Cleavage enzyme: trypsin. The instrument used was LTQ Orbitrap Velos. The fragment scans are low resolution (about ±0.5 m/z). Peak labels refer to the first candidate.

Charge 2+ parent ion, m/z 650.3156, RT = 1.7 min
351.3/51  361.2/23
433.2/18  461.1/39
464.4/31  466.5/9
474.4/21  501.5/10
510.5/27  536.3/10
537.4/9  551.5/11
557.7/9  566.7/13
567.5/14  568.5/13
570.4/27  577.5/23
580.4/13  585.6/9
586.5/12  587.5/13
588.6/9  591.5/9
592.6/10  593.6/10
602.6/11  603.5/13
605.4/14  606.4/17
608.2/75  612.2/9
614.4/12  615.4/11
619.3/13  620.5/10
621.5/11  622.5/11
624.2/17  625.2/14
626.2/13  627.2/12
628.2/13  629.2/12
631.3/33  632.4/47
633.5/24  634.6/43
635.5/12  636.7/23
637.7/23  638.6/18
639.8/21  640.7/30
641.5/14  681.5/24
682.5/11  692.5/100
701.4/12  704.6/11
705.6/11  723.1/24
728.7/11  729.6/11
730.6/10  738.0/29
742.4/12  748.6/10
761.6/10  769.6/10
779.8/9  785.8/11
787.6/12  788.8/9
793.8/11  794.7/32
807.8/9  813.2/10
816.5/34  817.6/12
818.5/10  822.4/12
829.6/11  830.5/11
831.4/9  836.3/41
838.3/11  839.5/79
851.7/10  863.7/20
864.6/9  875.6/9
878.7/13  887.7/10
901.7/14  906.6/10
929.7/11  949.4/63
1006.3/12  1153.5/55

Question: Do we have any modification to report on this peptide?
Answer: The answer is yes: cyclisation to pyroglutamate on the N-terminus.

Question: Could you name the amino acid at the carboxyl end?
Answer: Lysine, i.e. K.

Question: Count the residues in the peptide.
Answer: Length: 11 residues.

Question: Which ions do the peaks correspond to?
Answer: 351.3: y3; 464.4: y4; 577.5: y5; 692.5: y6; 839.5: y7; 461.1: b4; 608.2: b5; 836.3: b7; 949.4: b8; 1006.3: b9; 1153.5: b10; 433.2: a4

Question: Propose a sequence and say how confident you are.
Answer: [-17.0265]-QSDFFDIIGFK
Estimated probability: 0.99